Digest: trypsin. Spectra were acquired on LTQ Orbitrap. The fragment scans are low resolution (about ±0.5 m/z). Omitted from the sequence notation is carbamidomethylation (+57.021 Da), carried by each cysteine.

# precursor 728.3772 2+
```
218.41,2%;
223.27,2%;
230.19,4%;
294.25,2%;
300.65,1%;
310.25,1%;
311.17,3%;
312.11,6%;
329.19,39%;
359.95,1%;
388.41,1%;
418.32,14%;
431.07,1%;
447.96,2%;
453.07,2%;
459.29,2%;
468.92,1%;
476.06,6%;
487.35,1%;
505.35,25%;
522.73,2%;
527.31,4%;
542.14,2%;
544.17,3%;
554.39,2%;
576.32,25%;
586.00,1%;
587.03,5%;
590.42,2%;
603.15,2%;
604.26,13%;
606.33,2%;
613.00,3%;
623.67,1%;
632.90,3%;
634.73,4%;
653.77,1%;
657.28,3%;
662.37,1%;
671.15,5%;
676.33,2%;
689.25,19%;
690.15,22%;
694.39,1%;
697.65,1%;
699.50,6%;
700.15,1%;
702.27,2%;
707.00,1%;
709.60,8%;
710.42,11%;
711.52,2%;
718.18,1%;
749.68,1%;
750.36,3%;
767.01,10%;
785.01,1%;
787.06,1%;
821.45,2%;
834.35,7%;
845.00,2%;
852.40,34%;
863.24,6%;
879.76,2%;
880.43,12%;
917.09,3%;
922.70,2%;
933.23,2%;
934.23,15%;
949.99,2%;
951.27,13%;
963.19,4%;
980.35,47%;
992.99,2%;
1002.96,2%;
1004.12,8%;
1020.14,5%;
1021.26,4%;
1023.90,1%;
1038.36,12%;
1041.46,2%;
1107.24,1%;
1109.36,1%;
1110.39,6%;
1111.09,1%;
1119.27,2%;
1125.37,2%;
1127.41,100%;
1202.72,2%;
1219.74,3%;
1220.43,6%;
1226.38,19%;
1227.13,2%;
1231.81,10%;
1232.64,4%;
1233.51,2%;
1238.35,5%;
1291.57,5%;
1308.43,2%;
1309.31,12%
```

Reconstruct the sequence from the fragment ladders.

Precursor at m/z 728.3772 and 2+, hence neutral mass 1454.740 Da.

y ions, from the C-terminus, starting at water plus a proton (19.018):
y 418.32: +399.30 = a gap, not read here
y 505.35: +87.03 = S
y 576.32: +70.97 = A
y 689.25: +112.93 = L/I
y 852.40: +163.15 = Y
y 980.35: +127.95 = K/Q
y 1127.41: +147.06 = F
y 1226.38: +98.97 = V
Intact peptide (MH+) less the final y ion: 229.37 = a gap consistent with D + N, or K/Q + T

b series, read from the N-terminus, beginning at a proton (1.007):
b 329.19: +328.18 = a gap, not read here
b 476.06: +146.87 = F
b 604.26: +128.20 = K/Q
b 767.01: +162.75 = Y
b 880.43: +113.42 = L/I
b 951.27: +70.84 = A
b 1038.36: +87.09 = S
b 1238.35: +199.99 = a gap consistent with A + E, or L/I + S, or T + V
b 1309.31: +70.96 = A
Last b -> MH+ - H2O (whole peptide): 128.43 = K/Q

So far the sequence reads [229.37]VF(K/Q)YLAS[199.99]A(K/Q), with masses in place of the unread parts. Read L as L or I.

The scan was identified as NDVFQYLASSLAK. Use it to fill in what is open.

ND weighs 229.070, for the gap of 229.37.
SL weighs 200.116, for the gap of 199.99.
Calculated mass 1454.741 Da; observed 1454.740 Da.

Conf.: 99%
Marked peaks: 418.32 (y4) | 505.35 (y5) | 576.32 (y6) | 689.25 (y7) | 852.40 (y8) | 980.35 (y9) | 1127.41 (y10) | 1226.38 (y11) | 329.19 (b3) | 476.06 (b4) | 604.26 (b5) | 767.01 (b6) | 880.43 (b7) | 951.27 (b8) | 1038.36 (b9) | 1238.35 (b11) | 1309.31 (b12) | 834.35 (y8-H2O) | 1110.39 (y10-NH3) | 311.17 (b3-H2O) | 312.11 (b3-NH3) | 587.03 (b5-NH3) | 863.24 (b7-NH3) | 933.23 (b8-H2O) | 934.23 (b8-NH3) | 1220.43 (b11-H2O) | 1291.57 (b12-H2O) | 447.96 (a4)